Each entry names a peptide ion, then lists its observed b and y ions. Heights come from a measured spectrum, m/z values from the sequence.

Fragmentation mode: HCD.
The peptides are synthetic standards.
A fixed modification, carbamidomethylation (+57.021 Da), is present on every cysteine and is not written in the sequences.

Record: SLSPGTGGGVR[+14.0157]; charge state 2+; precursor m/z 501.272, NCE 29
189.135 40 "y_1"
201.123 310 "b_2"
288.155 140 "b_3"
357.698 999 "y_8(2+)"
401.214 450 "y_9(2+)"
402.246 40 "y_4"
459.267 170 "y_5"
560.315 140 "y_6"
617.337 260 "y_7"
714.389 579 "y_8"
801.421 210 "y_9"

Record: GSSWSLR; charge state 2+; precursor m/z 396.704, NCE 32
145.061 110 "b_2"
175.119 320 "y_1"
281.161 20 "y_4(2+)"
288.203 130 "y_2"
375.235 999 "y_3"
561.314 579 "y_4"
648.346 390 "y_5"

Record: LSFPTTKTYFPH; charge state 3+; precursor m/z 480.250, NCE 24
156.077 80 "y_1"
201.123 240 "b_2"
253.130 170 "y_2"
400.198 30 "y_3"
447.229 20 "y_7(2+)"
497.753 60 "y_8(2+)"
546.280 999 "y_9(2+)"
563.261 20 "y_4"
619.814 639 "y_10(2+)"
663.330 579 "y_11(2+)"
792.404 10 "y_6"
893.452 20 "y_7"
994.499 20 "y_8"
1091.552 40 "y_9"

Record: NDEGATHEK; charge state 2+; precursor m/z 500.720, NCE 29
147.113 130 "y_1"
230.077 589 "b_2"
276.155 120 "y_2"
321.664 40 "y_6(2+)"
359.120 210 "b_3"
386.185 80 "y_7(2+)"
413.214 150 "y_3"
443.699 240 "y_8(2+)"
514.262 190 "y_4"
585.299 130 "y_5"
642.321 999 "y_6"
725.285 20 "b_7"
771.363 679 "y_7"
854.328 60 "b_8"
886.390 220 "y_8"

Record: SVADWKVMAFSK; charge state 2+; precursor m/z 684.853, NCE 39
147.113 400 "y_1"
187.108 999 "b_2"
234.145 669 "y_2"
258.145 140 "b_3"
373.172 190 "b_4"
381.213 320 "y_3"
405.731 20 "y_7(2+)"
452.250 310 "y_4"
498.770 30 "y_8(2+)"
559.251 80 "b_5"
583.291 480 "y_5"
591.802 40 "y_10(2+)"
682.359 480 "y_6"
687.346 20 "b_6"
786.414 100 "b_7"
810.454 300 "y_7"
988.492 30 "b_9"
996.534 130 "y_8"
1111.560 70 "y_9"
1182.598 100 "y_10"

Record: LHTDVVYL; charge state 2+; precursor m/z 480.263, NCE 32
132.102 859 "y_1"
251.150 569 "b_2"
295.165 769 "y_2"
352.198 160 "b_3"
467.225 450 "b_4"
566.293 999 "b_5"
665.362 789 "b_6"